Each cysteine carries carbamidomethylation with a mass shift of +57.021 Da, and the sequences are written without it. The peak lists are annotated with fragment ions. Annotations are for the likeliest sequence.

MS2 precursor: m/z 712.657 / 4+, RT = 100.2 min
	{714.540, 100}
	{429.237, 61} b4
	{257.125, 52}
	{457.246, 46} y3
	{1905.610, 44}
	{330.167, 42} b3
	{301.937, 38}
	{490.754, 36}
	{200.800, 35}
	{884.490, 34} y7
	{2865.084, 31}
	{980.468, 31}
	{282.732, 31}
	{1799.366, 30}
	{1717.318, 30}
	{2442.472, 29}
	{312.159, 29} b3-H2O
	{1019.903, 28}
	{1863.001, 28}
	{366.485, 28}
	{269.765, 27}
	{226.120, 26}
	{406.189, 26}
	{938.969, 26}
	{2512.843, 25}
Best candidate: ITDVIPPQAINEFTVLVLVNTIYFK
Probability: 60%
Measured neutral mass: 2846.599 Da

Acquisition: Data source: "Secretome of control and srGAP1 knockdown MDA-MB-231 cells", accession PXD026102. The sample was taken from Homo sapiens. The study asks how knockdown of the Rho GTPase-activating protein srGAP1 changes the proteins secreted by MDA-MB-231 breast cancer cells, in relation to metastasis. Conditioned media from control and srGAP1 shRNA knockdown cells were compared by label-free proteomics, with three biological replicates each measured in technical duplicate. Sample conditions: strain: MDA-MB-231; material: conditioned medium (secretome); health: breast cancer; time: 48 h conditioning. Digested with trypsin. Spectra were acquired on Q Exactive HF.